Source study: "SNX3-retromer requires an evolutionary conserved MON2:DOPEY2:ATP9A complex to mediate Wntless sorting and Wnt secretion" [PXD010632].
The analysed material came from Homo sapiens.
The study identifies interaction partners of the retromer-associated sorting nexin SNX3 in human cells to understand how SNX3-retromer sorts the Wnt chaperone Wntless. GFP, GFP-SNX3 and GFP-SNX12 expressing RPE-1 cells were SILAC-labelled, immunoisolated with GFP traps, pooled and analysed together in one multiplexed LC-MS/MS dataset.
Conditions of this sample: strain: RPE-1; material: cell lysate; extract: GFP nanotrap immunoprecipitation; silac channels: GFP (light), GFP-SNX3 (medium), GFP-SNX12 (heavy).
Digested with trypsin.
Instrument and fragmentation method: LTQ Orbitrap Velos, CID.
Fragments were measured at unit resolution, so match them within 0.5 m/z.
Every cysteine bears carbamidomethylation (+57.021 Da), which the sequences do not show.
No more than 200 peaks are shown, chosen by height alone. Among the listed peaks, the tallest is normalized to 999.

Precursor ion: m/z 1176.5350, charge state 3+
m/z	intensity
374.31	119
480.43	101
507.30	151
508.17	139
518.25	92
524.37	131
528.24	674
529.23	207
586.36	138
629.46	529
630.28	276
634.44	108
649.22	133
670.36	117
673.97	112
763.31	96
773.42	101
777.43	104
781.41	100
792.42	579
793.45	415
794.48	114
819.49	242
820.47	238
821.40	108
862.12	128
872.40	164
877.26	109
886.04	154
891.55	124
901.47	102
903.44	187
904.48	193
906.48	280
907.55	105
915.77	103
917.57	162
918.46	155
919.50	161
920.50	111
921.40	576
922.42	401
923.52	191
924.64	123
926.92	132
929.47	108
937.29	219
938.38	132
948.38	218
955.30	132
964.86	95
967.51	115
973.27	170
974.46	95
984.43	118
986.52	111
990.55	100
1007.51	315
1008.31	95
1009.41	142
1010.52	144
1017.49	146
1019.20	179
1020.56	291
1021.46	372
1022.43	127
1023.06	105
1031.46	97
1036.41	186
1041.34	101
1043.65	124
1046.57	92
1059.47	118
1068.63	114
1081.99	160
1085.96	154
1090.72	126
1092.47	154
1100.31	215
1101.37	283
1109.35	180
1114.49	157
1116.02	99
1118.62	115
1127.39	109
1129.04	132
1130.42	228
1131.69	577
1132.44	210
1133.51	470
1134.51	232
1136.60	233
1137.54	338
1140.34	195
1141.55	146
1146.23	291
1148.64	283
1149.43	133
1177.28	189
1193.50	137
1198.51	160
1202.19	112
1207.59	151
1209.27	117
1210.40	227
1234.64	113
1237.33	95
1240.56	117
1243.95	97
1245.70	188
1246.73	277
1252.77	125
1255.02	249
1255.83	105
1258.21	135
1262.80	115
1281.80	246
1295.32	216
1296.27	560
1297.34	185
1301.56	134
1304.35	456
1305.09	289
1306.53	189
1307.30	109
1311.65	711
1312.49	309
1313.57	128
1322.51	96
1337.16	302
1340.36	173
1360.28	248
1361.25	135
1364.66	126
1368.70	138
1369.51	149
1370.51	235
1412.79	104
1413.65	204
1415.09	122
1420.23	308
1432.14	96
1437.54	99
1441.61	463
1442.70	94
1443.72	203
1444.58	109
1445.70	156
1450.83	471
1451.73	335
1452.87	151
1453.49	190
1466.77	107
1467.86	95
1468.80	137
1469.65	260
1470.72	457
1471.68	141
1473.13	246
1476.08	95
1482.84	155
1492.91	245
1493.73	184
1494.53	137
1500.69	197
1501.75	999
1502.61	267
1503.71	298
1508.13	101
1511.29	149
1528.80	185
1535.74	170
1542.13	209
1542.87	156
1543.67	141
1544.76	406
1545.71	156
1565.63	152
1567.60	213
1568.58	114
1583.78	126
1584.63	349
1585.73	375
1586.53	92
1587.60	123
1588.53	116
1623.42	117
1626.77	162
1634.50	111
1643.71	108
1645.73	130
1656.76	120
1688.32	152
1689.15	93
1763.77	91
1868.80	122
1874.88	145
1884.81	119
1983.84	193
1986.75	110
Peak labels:
1311.65,y10+
528.24,y4+
792.42,y6+
921.40,y7+
629.46,y5+
1304.35,b25++
922.42,y7+ 13C
1585.73,y13+ 13C
1584.63,y13+
1007.51,b11+
1312.49,y10+ 13C
1020.56,y8+
1148.64,y9+
906.48,b10+
630.28,y5+ 13C
1469.65,y12+
819.49,b9+
1136.60,b12+
529.23,y4+ 13C
1443.72,b14+
1500.69,b28++
903.44,y7-H2O+
507.30,b5+
1511.29,y27++
1368.70,b26++
1884.81,y16+
1444.58,b14+ 13C
1643.71,b16+
907.55,b10+ 13C
1008.31,b11+ 13C
Call: AHIANPSGASTECFVTDNADGTYQVEYTPFEK[Label:13C(6)15N(2)], 0.99
Modifications: a heavy SILAC label on K32
Elemental formula: C147[13C]6H223N37[15N]2O55S
Monoisotopic mass: 3526.5714 Da
Mass error: +3.3 ppm
Share of listed intensity explained: 23%
Source protein: Filamin-B (FLNB, O75369)
Location: 1268-1299
Species: Homo sapiens
Observed mass: 3526.583 Da
Order not fixed by the main ion series: A1-N5, P6-A9, C13-F14, V15-T16, D17-A19, G21-T22, P29-K32